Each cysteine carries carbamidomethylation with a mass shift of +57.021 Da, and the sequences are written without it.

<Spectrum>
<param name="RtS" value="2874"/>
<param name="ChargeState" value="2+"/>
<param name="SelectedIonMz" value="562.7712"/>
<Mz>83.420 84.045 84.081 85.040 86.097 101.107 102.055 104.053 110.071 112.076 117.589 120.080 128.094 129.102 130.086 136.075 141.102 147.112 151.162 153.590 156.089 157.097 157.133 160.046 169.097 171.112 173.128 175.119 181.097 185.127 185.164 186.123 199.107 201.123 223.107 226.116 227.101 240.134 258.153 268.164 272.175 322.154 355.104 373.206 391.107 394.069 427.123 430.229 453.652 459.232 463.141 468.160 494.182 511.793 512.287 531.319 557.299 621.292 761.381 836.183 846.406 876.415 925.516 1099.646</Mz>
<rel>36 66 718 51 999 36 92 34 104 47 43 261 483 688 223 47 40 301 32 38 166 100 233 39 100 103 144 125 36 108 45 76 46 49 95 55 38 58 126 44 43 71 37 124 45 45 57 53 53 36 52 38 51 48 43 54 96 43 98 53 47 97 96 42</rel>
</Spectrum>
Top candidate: LADGFALDM(+15.99)R, 90%
Molecular formula: C48H77N13O16S
Calculated monoisotopic mass: 1123.5332 Da
Precursor error: -4.8 ppm
Taxon: Nitrospira moscoviensis
Residues the ladder does not order: L1-A2, D3-F5, A6-D8
Assignments: 86.097 is imm(L/I), 104.053 is imm(M), 120.080 is imm(F), 157.133 is a2, 175.119 is y1, 185.127 is b2, 322.154 is y2, 621.292 is y5, 876.415 is y8-CH4SO

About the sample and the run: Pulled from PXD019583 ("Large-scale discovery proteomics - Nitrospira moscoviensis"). Sampled organism(s): Nitrospira moscoviensis. Proteins were proteolysed with trypsin. Acquired on Q Exactive.